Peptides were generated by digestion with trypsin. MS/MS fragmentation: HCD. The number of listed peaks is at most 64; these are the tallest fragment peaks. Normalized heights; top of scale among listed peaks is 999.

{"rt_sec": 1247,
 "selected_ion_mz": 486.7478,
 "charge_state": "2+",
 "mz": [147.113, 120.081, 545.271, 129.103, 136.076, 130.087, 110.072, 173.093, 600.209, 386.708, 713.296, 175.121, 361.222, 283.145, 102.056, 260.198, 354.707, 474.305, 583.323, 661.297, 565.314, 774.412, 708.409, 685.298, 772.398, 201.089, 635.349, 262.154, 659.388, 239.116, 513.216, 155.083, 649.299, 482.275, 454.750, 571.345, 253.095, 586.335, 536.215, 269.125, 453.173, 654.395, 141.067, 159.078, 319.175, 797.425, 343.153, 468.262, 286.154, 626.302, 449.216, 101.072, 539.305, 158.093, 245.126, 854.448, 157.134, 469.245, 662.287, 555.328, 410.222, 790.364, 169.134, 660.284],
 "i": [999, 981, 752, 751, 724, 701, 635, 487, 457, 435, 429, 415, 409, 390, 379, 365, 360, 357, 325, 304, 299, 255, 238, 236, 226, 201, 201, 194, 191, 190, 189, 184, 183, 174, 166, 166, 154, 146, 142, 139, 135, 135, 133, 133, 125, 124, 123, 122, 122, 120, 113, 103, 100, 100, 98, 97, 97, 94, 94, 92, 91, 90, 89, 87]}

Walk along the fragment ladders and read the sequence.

The precursor has m/z 486.7478 and charge 2+, which gives a neutral mass of 971.481 Da.

Stepping through the y ions from the C-terminus, beginning from water plus a proton (19.018):
y1 147.113: +128.095 = K
y2 260.198: +113.085 = L/I
y? 635.349: +375.151 = a gap of unknown composition
y? 772.398: +137.049 = H
Spacing between the final y ion and MH+: 200.09 = possibly A + E

b series, N-terminal end first, starting from the mass of a proton (1.007):
b2 201.089: +200.082 = possibly A + E, or C + P
b4 453.173: +252.084 = possibly D + H
b5 600.209: +147.036 = M(+15.99)
b6 713.296: +113.087 = L/I
The whole peptide (MH+ - H2O) lies 241.18 above the last b ion, matching possibly K + L/I

Joining the ladders at b 453.173 and y 635.349: 115.03 = D

Reading, N- to C-terminus: [200.082 Da]HDM[Oxidation]LLK (unresolved stretches are given as masses). L is written for L/I.

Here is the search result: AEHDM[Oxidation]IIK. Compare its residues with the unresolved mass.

200.082 = AE (calculated 200.080)
Calculated mass 971.475 Da; observed 971.481 Da.

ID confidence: 99%
Peak annotations: 102.06 Imm-E, 110.07 Imm-H, 129.10 y(1)-18, 130.09 y(1)-17, 147.11 y(1), 173.09 a(2), 201.09 b(2), 260.20 y(2), 354.71 y(6)-64^2, 386.71 y(6)^2, 453.17 b(4), 454.75 prec-64^2, 513.22 int HDM[Oxidation]I, 536.22 b(5)-64, 571.35 y(5)-64, 600.21 b(5), 635.35 y(5), 649.30 b(6)-64, 685.30 a(6), 708.41 y(6)-64, 713.30 b(6), 772.40 y(6)